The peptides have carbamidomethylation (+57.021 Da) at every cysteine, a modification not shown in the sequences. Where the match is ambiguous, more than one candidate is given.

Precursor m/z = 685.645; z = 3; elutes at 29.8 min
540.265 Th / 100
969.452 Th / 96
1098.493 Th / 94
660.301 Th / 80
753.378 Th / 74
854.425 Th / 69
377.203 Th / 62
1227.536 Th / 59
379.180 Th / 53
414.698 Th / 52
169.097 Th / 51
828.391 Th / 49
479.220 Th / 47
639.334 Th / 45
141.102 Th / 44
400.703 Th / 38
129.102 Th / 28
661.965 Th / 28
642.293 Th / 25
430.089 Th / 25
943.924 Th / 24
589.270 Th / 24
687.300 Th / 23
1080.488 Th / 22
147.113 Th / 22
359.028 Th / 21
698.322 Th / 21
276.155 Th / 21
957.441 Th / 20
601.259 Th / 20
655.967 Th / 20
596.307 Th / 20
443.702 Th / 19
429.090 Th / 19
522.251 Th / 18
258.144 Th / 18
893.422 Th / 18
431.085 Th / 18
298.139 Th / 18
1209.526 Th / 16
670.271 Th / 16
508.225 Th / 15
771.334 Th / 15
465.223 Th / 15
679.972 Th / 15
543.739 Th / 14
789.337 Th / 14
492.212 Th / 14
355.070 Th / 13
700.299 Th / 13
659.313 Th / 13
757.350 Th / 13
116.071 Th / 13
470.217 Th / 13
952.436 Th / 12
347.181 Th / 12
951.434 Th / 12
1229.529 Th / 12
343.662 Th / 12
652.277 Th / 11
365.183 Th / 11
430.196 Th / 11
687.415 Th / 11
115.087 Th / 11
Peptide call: ERKMDPAEEDTNVYTEK
P(correct): 0.90
Mods: none
Formula: C85H135N23O34S
Backbone bonds with an ion: 12 of 16
Protein: Syndecan-2 (SDC2, P34741)
Residues: 118-134
Protein's organism: Homo sapiens
Neutral mass: 2053.913 Da
Order not shown by the fragments: E1-D5
Identified fragments: 129.102 (y1-H2O); 141.102 (int(PA-CO)); 147.113 (y1); 169.097 (int(PA)); 258.144 (y2-H2O); 276.155 (y2); 298.139 (int(PAE)); 377.203 (y3); 379.180 (b6 2+); 414.698 (b7 2+); 470.217 (b8-H2O 2+); 479.220 (b8 2+); 522.251 (y4-H2O); 540.265 (y4); 543.739 (b9 2+); 601.259 (b10 2+); 639.334 (y5); 642.293 (b5-H2O); 679.972 (p-NH3 3+); 698.322 (y12 2+); 700.299 (b12-NH3 2+); 753.378 (y6); 828.391 (b7); 854.425 (y7); 951.434 (y8-H2O); 952.436 (y8-NH3); 957.441 (b8); 969.452 (y8); 1080.488 (y9-H2O); 1098.493 (y9); 1209.526 (y10-H2O); 1227.536 (y10)

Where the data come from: Sample organism: Homo sapiens. Fragmentation was carried out by HCD.